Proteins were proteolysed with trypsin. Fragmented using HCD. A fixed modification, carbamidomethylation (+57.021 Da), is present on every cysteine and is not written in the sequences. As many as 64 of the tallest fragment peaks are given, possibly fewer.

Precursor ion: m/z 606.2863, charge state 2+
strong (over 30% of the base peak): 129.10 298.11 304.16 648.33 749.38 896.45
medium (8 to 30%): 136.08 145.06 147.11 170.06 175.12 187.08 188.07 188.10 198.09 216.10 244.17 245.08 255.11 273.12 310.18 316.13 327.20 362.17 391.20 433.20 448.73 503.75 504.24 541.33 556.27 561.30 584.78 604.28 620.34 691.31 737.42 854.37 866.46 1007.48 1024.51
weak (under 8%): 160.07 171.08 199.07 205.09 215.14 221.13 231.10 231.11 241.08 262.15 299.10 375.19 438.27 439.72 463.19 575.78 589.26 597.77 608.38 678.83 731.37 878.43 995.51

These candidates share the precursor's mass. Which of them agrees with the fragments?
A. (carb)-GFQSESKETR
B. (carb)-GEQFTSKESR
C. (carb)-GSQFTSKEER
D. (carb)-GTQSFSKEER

C = (carb)-GSQFTSKEER. Matches (b and y ions) = 6 for A, 4 for B, 14 for C and 6 for D.

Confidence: 99%
Ions assigned:
749.38 y6
896.45 y7
648.33 y5
304.16 y2
298.11 b3-H2O
175.12 y1
216.10 int. SQ
504.24 y8-NH3++
561.30 y4
316.13 b3
448.73 y7++
433.20 y3
503.75 y8-H2O++
188.10 int. SQ-CO
198.09 int. SQ-H2O
1007.48 y8-NH3
188.07 b2
170.06 b2-H2O
556.27 y9++
1024.51 y8
597.77 p-NH3++
731.37 y6-H2O
463.19 b4
375.19 y6++
160.07 a2
299.10 b3-NH3
439.72 y7-H2O++